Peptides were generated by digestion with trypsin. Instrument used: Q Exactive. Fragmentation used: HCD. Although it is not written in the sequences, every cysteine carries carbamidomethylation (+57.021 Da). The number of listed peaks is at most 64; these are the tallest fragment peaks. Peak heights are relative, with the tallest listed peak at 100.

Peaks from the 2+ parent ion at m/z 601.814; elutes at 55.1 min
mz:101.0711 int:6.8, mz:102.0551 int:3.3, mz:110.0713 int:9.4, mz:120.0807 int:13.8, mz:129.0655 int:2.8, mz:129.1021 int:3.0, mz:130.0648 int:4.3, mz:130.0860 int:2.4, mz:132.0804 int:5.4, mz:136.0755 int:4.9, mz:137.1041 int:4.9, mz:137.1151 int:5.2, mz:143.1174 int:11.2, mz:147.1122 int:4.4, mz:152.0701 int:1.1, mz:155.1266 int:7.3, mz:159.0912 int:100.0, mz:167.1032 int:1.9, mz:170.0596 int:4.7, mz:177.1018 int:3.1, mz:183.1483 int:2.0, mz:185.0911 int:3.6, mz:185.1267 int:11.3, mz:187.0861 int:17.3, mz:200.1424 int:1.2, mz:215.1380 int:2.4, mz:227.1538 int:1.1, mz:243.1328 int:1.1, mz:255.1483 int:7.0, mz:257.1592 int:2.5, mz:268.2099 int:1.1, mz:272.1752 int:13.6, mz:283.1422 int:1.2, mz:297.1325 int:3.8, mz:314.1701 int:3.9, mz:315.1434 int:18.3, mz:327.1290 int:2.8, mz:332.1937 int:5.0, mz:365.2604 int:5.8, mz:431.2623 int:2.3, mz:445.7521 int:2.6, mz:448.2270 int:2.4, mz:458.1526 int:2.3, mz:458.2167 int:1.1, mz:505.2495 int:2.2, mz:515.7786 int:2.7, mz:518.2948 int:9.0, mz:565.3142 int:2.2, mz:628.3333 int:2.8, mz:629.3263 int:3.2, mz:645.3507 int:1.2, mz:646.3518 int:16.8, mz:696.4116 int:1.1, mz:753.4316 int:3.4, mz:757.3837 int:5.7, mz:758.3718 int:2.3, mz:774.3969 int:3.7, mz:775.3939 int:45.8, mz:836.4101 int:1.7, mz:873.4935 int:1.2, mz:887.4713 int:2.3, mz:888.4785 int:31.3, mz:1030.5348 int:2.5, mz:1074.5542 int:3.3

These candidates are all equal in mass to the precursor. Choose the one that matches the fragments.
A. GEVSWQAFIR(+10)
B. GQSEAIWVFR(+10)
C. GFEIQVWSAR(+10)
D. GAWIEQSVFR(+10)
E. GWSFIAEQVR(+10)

D

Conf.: 0.99
Peaks accounted for: 101.07 a2 | 102.06 imm. E | 120.08 imm. F | 129.07 b2 | 159.09 imm. W | 185.13 y1 | 215.14 int IE-CO | 243.13 int IE | 297.13 b3-H2O | 315.14 b3 | 332.19 y2 | 431.26 y3 | 518.29 y4 | 629.33 y5-NH3 | 646.35 y5 | 757.38 y6-H2O | 758.37 y6-NH3 | 775.39 y6 | 888.48 y7 | 1074.55 y8